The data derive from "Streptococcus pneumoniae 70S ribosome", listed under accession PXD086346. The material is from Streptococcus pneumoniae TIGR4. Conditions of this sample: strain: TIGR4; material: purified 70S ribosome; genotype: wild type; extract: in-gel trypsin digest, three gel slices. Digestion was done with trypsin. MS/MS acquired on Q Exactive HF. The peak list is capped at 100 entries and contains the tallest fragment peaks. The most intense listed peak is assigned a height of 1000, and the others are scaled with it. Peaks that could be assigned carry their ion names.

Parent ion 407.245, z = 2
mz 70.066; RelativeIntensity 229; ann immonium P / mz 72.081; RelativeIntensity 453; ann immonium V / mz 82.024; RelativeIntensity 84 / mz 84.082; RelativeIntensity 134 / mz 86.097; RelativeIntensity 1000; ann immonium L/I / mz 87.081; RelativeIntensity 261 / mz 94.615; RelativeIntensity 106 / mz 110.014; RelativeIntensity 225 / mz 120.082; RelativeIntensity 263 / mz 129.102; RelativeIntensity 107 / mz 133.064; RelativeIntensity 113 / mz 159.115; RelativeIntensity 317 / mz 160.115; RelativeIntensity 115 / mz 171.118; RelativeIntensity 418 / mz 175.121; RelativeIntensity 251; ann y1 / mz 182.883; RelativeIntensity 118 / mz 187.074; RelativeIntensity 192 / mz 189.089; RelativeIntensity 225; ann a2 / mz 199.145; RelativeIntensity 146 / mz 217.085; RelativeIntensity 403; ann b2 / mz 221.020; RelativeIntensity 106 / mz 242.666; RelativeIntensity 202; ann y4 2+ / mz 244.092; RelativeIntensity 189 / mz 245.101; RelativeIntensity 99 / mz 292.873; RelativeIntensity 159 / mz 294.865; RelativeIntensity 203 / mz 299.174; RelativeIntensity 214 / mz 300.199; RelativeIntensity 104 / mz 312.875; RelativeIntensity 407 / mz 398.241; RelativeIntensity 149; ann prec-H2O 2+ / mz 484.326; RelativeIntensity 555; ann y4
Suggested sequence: TDLPLVR
Confidence: leaning, 75%
Alternative assignments: another sequence or form - doubtful, 25%
Measured neutral mass: 812.475 Da